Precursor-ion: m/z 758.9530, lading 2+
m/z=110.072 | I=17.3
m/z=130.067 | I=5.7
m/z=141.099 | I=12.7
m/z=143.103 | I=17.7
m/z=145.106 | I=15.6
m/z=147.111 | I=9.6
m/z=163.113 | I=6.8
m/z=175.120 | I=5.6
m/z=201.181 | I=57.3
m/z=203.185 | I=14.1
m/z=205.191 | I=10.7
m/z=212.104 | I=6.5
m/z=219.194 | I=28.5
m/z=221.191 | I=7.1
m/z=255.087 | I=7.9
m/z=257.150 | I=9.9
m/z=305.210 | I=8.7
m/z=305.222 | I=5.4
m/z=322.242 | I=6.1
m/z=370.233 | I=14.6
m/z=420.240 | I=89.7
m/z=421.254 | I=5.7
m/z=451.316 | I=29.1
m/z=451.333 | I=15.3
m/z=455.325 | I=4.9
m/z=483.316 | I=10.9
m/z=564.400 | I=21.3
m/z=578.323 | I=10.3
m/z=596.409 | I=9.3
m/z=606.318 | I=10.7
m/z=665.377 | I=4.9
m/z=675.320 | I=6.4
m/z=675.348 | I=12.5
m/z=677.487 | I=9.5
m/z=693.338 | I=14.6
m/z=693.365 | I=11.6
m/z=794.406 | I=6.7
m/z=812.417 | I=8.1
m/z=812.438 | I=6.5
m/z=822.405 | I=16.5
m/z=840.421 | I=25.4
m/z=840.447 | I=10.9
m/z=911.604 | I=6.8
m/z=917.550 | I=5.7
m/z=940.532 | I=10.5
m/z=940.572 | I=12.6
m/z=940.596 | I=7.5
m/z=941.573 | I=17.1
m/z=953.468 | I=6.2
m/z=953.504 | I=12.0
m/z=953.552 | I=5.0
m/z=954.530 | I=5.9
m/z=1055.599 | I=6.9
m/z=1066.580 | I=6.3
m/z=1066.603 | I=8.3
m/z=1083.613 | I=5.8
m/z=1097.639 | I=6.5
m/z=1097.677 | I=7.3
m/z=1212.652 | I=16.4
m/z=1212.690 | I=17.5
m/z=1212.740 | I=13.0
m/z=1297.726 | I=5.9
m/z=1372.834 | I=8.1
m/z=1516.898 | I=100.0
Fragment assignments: 451.316 (y1), 564.400 (y2), 677.487 (y3), 911.604 (y5), 1097.677 (y6), 420.240 (b1), 606.318 (b2), 693.338 (b3), 840.421 (b4), 953.504 (b5), 1066.580 (b6), 675.348 (b3-18), 822.405 (b4-18), 578.323 (a2), 1516.898 (parent)
Rank 1: [iTRAQ8plex]-DWSFILK[iTRAQ8plex]
Conf.: very strong
Molecular formula: C59[13C]14H113N15[15N]2O17
Precursor mass error: +0.2 ppm
Bond coverage: 6 of 6
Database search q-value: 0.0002
Precursor neutral mass: 1515.891 Da
Order not shown by the fragments: none

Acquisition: Source organism: Arachis hypogaea. Sample details: run type: fraction series; material: shell; extract: high-pH reversed-phase peptide fraction; itraq channels: mixed treatment conditions. Proteins were subjected to digestion with trypsin. Measurements were performed with TripleTOF 5600 as the instrument.